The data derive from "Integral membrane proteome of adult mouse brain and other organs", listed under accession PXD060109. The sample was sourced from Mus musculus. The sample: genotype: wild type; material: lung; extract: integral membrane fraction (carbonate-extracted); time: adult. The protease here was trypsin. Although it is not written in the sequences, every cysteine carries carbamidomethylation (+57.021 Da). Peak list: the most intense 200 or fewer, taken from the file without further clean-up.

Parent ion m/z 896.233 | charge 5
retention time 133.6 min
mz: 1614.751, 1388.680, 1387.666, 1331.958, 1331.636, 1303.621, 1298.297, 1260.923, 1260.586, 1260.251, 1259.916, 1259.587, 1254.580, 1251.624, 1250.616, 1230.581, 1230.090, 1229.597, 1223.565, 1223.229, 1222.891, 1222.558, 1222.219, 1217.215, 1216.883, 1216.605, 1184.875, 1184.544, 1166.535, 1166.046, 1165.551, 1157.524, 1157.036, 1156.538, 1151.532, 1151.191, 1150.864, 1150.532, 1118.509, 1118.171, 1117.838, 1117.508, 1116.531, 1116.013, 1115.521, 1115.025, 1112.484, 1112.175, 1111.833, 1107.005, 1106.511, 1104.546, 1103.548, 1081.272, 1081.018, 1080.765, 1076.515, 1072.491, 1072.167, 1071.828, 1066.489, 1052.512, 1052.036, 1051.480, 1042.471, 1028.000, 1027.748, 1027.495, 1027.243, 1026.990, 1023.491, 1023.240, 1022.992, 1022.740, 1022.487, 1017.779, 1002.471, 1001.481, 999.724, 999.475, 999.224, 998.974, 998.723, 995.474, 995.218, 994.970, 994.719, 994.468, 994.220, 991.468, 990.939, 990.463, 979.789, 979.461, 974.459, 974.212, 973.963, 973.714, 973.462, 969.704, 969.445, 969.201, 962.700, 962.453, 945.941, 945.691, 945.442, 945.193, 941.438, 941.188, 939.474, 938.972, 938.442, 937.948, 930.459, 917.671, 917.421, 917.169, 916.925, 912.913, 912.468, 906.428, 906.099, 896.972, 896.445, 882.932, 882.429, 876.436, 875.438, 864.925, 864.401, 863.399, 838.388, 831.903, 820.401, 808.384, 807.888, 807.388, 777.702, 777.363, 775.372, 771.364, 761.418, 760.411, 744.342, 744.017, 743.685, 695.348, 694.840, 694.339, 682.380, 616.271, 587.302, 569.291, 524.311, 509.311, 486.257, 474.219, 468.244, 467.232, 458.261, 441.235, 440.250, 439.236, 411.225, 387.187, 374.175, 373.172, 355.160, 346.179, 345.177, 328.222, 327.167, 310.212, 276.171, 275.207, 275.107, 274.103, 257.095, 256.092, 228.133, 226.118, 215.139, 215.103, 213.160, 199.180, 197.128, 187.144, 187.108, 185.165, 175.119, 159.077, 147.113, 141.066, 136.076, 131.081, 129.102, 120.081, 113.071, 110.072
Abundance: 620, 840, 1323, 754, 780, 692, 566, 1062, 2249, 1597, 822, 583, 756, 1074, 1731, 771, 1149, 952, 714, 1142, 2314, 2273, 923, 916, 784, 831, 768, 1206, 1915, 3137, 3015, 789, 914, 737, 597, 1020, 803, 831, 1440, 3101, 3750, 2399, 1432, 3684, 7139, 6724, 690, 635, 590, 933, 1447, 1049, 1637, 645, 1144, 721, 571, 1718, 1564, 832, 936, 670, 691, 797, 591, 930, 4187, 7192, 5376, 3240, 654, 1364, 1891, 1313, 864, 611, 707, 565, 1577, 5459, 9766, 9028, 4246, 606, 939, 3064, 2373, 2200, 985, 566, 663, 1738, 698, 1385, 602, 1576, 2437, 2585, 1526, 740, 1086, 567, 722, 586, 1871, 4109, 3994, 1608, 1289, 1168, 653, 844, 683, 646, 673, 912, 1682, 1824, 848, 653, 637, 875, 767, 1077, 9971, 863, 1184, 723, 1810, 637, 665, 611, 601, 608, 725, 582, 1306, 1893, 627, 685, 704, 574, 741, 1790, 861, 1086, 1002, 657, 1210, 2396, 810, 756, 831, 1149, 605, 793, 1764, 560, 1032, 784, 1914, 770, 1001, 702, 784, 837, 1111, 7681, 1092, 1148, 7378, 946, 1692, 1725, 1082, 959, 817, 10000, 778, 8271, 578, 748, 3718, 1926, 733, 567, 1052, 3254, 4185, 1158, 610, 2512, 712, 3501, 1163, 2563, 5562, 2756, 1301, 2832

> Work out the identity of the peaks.
110.072 [immonium H] | 120.081 [immonium F] | 129.102 [y1-H2O] | 131.081 [a2] | 136.076 [immonium Y] | 141.066 [b2-H2O] | 147.113 [y1] | 159.077 [b2] | 256.092 [b3-H2O] | 257.095 [b3-H2O 13C] | 274.103 [b3] | 275.107 [b3 13C] | 275.207 [y2] | 310.212 [int ITL-H2O] | 327.167 [int TPQ] | 328.222 [int ITL] | 345.177 [a4] | 346.179 [a4 13C] | 355.160 [b4-H2O] | 373.172 [b4] | 374.175 [b4 13C] | 458.261 [a5] | 468.244 [b5-H2O] | 486.257 [b5] | 509.311 [y4] | 569.291 [b6-H2O] | 587.302 [b6] | 616.271 [int PQEFN] | 682.380 [b7-H2O] | 694.339 [y11²⁺] | 694.840 [y11²⁺ 13C] | 695.348 [y11²⁺ 13C2] | 743.685 [y18³⁺] | 744.017 [y18³⁺ 13C] | 760.411 [y6] | 761.418 [y6 13C] | 777.363 [y19³⁺] | 777.702 [y19³⁺ 13C] | 807.388 [y13²⁺] | 807.888 [y13²⁺ 13C] | 808.384 [y13²⁺ 13C2] | 864.401 [y14²⁺] | 875.438 [y7] | 876.436 [y7 13C] | 937.948 [y15²⁺] | 938.442 [y15²⁺ 13C] | 990.463 [y8] | 991.468 [y8 13C] | 1001.481 [b18-H2O²⁺] | 1002.471 [y16²⁺] | 1066.489 [y17²⁺] | 1071.828 [y26³⁺] | 1072.167 [y26³⁺ 13C] | 1076.515 [b28³⁺] | 1103.548 [y9] | 1104.546 [y9 13C] | 1106.511 [y18-NH3²⁺] | 1107.005 [y18-NH3²⁺ 13C] | 1115.025 [y18²⁺] | 1115.521 [y18²⁺ 13C] | 1116.013 [y18²⁺ 13C2] | 1117.508 [y27³⁺] | 1117.838 [y27³⁺ 13C] | 1118.171 [y27³⁺ 13C2] | 1118.509 [y27³⁺ 13C3] | 1150.532 [y28³⁺] | 1150.864 [y28³⁺ 13C] | 1151.191 [y28³⁺ 13C2] | 1151.532 [y28³⁺ 13C3] | 1156.538 [y19-H2O²⁺] | 1157.036 [y19-H2O²⁺ 13C] | 1165.551 [y19²⁺] | 1166.046 [y19²⁺ 13C] | 1222.219 [y30³⁺] | 1222.558 [y30³⁺ 13C] | 1222.891 [y30³⁺ 13C2] | 1223.229 [y30³⁺ 13C3] | 1229.597 [y20²⁺] | 1230.090 [y20²⁺ 13C] | 1250.616 [y10] | 1251.624 [y10 13C] | 1387.666 [y11] | 1388.680 [y11 13C]

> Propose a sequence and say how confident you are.
GTDVITLLNTVHYDSDQFKTPQEFNPEHFLDDNHSFKK
Confidence: almost certain, 99%

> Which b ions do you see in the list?
b2, b3, b4, b5, b6 and b28.

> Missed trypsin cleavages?
Yes: after K19 and K37 (2 in all).

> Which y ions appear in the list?
y1, y2, y4, y6, y7, y8, y9, y10, y11, y13, y14, y15, y16, y17, y18, y19, y20, y26, y27, y28 and y30.

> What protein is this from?
Cytochrome P450 2F2 (Cyp2f2, P33267), residues 385 to 422.